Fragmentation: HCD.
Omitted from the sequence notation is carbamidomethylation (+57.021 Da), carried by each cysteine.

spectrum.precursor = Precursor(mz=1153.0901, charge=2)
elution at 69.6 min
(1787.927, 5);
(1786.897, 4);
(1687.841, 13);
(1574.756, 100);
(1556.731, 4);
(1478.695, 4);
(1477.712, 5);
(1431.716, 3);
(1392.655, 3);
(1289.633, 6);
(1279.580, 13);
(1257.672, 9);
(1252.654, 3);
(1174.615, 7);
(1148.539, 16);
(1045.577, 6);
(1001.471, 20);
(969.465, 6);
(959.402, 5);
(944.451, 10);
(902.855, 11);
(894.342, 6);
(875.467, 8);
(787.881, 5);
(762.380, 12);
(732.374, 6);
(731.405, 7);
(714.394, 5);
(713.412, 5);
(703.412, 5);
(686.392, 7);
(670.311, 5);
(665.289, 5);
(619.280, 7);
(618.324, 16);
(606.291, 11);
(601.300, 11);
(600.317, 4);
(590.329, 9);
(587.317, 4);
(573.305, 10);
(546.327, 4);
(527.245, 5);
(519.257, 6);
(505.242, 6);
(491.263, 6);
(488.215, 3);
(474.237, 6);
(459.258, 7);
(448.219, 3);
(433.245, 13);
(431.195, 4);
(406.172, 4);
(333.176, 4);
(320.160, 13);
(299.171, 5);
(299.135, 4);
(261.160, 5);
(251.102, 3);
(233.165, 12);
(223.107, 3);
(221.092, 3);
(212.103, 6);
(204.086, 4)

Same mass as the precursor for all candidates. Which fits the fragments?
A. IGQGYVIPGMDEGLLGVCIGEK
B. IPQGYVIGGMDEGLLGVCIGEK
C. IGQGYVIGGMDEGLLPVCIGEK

The answer is A. Ion matches (b and y): 16 for A, 8 for B and 10 for C.

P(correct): 90%
Interpreted peaks: 221.092: GY internal; 299.171: b3; 320.160: GYV internal; 333.176: y3; 406.172: GQGY internal; 433.245: GYVI internal; 448.219: QGYV internal; 491.263: a5; 519.257: b5; 590.329: a6; 600.317: b6-H2O; 601.300: b6-NH3; 606.291: y5; 618.324: b6; 703.412: a7; 731.405: b7; 762.380: y7; 787.881: y15²⁺; 875.467: y8; 1045.577: y10; 1174.615: y11; 1289.633: y12; 1477.712: y14; 1556.731: y15-H2O; 1574.756: y15; 1687.841: y16; 1786.897: y17